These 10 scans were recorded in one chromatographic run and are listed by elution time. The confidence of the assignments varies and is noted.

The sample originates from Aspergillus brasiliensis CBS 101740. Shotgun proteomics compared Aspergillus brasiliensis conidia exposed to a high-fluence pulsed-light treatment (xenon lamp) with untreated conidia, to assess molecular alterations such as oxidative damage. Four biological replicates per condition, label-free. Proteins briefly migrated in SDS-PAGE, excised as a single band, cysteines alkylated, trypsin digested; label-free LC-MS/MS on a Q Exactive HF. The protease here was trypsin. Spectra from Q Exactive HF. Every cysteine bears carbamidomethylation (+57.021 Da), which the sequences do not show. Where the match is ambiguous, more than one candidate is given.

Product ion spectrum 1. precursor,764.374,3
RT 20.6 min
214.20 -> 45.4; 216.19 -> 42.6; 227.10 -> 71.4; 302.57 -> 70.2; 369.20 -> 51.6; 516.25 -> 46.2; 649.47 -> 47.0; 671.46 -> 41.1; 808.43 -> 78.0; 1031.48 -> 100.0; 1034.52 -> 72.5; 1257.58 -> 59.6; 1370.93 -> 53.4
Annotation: 227.10 is internal-EP | 369.20 is b6++ | 516.25 is y9++ | 808.43 is b7 | 1031.48 is y9 | 1034.52 is b9 | 1257.58 is y11
Call: KREPEPAPEPEPEDEETIAK
Certainty: 0.60

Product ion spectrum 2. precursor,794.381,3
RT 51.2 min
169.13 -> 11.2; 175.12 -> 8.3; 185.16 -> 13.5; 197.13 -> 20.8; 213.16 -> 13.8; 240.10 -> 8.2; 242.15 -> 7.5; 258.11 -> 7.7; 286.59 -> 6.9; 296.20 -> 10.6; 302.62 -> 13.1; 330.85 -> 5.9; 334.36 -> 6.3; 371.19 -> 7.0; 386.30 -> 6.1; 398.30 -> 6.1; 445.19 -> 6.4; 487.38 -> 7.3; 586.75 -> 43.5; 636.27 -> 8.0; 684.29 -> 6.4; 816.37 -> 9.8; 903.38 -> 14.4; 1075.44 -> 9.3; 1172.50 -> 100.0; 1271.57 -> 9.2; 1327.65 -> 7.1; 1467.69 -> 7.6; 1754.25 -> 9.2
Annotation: 169.13 is internal-PV-CO | 175.12 is y1 | 185.16 is a2 | 197.13 is internal-PV | 213.16 is b2 | 240.10 is internal-EQ-H2O | 242.15 is internal-QL | 258.11 is internal-EQ | 296.20 is internal-PVV | 371.19 is internal-LEQ | 445.19 is internal-LDDT | 586.75 is y10++ | 636.27 is y11++ | 816.37 is y6 | 903.38 is y7 | 1075.44 is y9 | 1172.50 is y10 | 1271.57 is y11 | 1467.69 is y13
Call: VLEQLDDTPVVPGDSPHEYDR
Certainty: 0.90
Theoretical neutral mass: 2380.1183 Da
Intensity explained: 81%
Backbone bonds with an ion: 8 of 20
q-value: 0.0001

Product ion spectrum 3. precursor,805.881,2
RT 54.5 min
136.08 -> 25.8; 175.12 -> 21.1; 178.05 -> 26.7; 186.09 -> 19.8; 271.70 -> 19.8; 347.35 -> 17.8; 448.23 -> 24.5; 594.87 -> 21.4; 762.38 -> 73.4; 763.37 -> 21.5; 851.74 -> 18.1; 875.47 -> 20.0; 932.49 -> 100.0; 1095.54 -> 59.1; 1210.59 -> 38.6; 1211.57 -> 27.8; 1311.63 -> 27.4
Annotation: 136.08 is Imm-Y | 175.12 is y1 | 186.09 is b2 | 448.23 is y3 | 762.38 is y7 | 875.47 is y8 | 932.49 is y9 | 1095.54 is y10 | 1210.59 is y11 | 1311.63 is y12
Call: ANNTDYGLGASVWSR
Certainty: 0.99
Theoretical neutral mass: 1609.7485 Da
Intensity explained: 73%
Backbone bonds with an ion: 9 of 14
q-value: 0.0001

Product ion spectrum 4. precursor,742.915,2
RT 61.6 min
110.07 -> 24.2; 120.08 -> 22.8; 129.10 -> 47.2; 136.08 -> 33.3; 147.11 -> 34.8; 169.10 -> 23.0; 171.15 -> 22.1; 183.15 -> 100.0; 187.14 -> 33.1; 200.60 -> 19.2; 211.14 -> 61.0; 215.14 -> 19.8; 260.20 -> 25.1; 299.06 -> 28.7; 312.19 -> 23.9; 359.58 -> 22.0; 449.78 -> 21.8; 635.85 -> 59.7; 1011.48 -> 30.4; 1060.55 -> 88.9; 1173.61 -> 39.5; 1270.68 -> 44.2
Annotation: 129.10 is y1-H2O | 147.11 is y1 | 183.15 is internal-PL-CO | 187.14 is a2 | 211.14 is internal-PL | 215.14 is b2 | 260.20 is y2 | 312.19 is b3 | 635.85 is y11++ | 1060.55 is y9 | 1173.61 is y10 | 1270.68 is y11
Call: ITPLTDEDIQVLK
Certainty: 0.90
Theoretical neutral mass: 1483.8134 Da
Intensity explained: 70%
Backbone bonds with an ion: 5 of 12
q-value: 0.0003

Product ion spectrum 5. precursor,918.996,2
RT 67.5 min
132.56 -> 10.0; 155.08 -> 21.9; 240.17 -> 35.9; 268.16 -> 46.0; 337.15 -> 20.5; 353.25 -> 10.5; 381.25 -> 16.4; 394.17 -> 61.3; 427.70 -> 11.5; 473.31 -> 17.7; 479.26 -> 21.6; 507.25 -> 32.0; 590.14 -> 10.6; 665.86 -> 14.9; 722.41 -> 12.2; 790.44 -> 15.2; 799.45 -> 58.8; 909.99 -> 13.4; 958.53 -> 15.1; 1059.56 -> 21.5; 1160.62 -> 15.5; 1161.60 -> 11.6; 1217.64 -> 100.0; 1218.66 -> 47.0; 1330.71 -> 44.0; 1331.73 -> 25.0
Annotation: 155.08 is internal-PG | 268.16 is internal-PGL | 337.15 is b3 | 381.25 is internal-PGLL | 394.17 is b4 | 473.31 is y4 | 479.26 is a5 | 507.25 is b5 | 665.86 is y12++ | 722.41 is y13++ | 790.44 is y15-H2O++ | 799.45 is y15++ | 909.99 is precursor-H2O++ | 958.53 is y8 | 1059.56 is y9 | 1160.62 is y10 | 1217.64 is y11 | 1330.71 is y12
Call: [-17.0265]-QQPGLLGTTENELGLRK
Certainty: 0.99
Theoretical neutral mass: 1835.9741 Da
Intensity explained: 77%
Backbone bonds with an ion: 9 of 16
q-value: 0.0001

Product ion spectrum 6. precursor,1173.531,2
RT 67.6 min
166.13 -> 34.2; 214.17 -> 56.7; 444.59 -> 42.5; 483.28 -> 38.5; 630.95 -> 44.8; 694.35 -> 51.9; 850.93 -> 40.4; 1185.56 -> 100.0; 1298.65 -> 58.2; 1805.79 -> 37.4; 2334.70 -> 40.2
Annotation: 694.35 is y6 | 1185.56 is y10 | 1298.65 is y11
Call: SEIDSSNEWIYNDVNNGVYK
Certainty: 0.60

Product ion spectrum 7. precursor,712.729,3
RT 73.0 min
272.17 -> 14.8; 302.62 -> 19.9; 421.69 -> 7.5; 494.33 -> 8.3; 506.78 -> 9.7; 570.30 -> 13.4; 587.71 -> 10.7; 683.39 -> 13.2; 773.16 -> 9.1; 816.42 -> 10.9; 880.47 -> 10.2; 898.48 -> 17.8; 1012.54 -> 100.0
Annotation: 272.17 is y2 | 506.78 is y9++ | 570.30 is b5 | 683.39 is b6 | 816.42 is y7 | 880.47 is b8-H2O | 898.48 is b8 | 1012.54 is y9
Call: YHAVVLTNIIPVLNSTEPR
Certainty: 0.90
Theoretical neutral mass: 2135.1739 Da
Intensity explained: 77%
Backbone bonds with an ion: 6 of 18
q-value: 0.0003

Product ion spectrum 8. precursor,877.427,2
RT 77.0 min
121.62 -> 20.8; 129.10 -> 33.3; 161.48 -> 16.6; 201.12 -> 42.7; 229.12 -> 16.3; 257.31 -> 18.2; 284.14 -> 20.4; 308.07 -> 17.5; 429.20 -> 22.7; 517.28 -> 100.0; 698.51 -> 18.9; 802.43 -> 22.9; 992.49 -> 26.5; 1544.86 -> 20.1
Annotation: 129.10 is y1-H2O | 201.12 is a2 | 229.12 is b2 | 284.14 is internal-PW | 429.20 is b4 | 517.28 is y4 | 802.43 is y7
Call: DLEAM[+15.9949]NYVVSVPWSK
Certainty: 0.90
Theoretical neutral mass: 1752.8393 Da
Intensity explained: 65%
Backbone bonds with an ion: 4 of 14
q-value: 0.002

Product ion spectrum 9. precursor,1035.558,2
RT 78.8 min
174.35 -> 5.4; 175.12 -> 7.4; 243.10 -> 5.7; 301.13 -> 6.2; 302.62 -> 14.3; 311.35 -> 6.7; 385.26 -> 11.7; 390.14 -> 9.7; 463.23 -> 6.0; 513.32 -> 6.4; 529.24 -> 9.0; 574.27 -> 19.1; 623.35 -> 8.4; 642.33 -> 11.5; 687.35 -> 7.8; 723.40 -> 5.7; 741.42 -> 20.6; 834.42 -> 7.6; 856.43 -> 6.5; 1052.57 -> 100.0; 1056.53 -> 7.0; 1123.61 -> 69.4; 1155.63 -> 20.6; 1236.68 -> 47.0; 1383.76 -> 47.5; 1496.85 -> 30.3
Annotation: 175.12 is y1 | 385.26 is y3 | 390.14 is internal-M[+15.9949]GGQ | 513.32 is y4 | 574.27 is b6 | 623.35 is b7-CH4SO | 687.35 is b7 | 741.42 is y6 | 834.42 is b8 | 1052.57 is y9 | 1123.61 is y10 | 1236.68 is y11 | 1383.76 is y12 | 1496.85 is y13
Call: IAM[+15.9949]GGQLFLAPVDVEQPLR
Certainty: 0.99
Theoretical neutral mass: 2069.0979 Da
Intensity explained: 79%
Backbone bonds with an ion: 9 of 18
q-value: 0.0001

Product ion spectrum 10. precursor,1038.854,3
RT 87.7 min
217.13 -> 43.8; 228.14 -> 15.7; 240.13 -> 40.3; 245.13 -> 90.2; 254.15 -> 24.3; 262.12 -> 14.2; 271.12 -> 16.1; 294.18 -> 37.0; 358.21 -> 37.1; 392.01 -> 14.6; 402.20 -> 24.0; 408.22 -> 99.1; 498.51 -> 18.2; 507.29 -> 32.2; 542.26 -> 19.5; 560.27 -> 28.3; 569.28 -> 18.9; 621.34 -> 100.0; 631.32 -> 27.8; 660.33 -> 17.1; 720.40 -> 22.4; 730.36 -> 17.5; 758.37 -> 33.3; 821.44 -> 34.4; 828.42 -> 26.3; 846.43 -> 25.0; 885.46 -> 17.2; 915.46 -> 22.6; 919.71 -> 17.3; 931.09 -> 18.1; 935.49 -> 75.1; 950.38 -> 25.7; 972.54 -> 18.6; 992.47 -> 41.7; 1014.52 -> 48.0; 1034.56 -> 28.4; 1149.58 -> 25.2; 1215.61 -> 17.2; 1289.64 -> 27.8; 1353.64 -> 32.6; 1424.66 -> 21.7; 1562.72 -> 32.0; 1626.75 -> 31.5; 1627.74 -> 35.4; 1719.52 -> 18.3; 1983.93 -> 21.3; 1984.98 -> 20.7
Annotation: 217.13 is internal-PF-CO | 228.14 is internal-NL | 245.13 is internal-PF | 254.15 is y4++ | 262.12 is internal-FN | 294.18 is y2 | 358.21 is internal-PFI | 408.22 is y3 | 507.29 is y4 | 560.27 is internal-PFISD | 621.34 is y5 | 720.40 is y6 | 758.37 is b7-NH3 | 821.44 is y7 | 828.42 is b8-H2O | 846.43 is b8 | 915.46 is b9-H2O | 935.49 is y8 | 992.47 is y18++ | 1014.52 is b10-H2O | 1034.56 is y9 | 1149.58 is y10 | 1289.64 is y12-CH4SO | 1353.64 is y12 | 1424.66 is y13 | 1626.75 is y15 | 1627.74 is y15 isotope | 1983.93 is y18
Call: ATVEFNLASVVPFISDAGM[+15.9949]DVNTVNVNFK
Certainty: 0.99
Theoretical neutral mass: 3113.5380 Da
Intensity explained: 73%
Backbone bonds with an ion: 14 of 28
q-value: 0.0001